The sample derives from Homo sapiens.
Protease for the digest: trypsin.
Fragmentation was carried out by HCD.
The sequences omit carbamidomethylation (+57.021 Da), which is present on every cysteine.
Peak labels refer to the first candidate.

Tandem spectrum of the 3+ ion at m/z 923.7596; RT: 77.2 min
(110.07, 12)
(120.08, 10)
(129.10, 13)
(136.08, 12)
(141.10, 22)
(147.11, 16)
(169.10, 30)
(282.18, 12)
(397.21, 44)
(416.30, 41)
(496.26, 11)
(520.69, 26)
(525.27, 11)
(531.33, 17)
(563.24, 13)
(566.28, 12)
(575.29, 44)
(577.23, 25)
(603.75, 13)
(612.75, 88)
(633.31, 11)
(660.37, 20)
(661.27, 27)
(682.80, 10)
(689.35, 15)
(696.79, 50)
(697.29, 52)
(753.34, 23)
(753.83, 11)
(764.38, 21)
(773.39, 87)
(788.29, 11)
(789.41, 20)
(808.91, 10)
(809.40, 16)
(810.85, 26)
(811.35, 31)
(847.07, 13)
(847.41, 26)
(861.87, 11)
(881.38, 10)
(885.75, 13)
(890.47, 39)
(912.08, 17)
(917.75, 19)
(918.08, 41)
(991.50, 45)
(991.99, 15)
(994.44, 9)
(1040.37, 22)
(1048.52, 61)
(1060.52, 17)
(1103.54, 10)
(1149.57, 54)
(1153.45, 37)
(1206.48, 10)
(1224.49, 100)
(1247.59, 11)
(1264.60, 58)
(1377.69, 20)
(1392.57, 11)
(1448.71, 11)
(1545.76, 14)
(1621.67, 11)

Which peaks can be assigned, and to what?
147.11: y1 | 416.30: y3 | 531.33: y4 | 660.37: y5 | 789.41: y6 | 890.47: y7 | 991.50: y8 | 496.26: y8++ | 1048.52: y9 | 1149.57: y10 | 575.29: y10++ | 1264.60: y11 | 1377.69: y12 | 689.35: y12++ | 1448.71: y13 | 1545.76: y14 | 773.39: y14++ | 808.91: y15++ | 1103.54: y20++ | 847.07: y23+++ | 788.29: b7 | 1040.37: b9 | 520.69: b9++ | 1153.45: b10 | 577.23: b10++ | 1224.49: b11 | 612.75: b11++ | 661.27: b12++ | 1392.57: b13 | 696.79: b13++ | 753.34: b14++ | 810.85: b15++ | 129.10: y1-H2O | 566.28: y10-H2O++ | 1247.59: y11-NH3 | 764.38: y14-H2O++ | 1206.48: b11-H2O | 603.75: b11-H2O++ | 917.75: precursor-H2O+++ | 918.08: precursor-NH3+++ | 141.10: int(AP-CO) | 169.10: int(AP) | 282.18: int(LAP) | 397.21: int(DLAP) | 110.07: imm(H) | 120.08: imm(F) | 697.29: b13++ isotope | 809.40: y15++ isotope | 811.35: b15++ isotope | 847.41: y23+++ isotope

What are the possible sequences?
DN[Deamidated]GEFSHHDLAPALDTGTTEEDRLK
Estimated probability: 0.99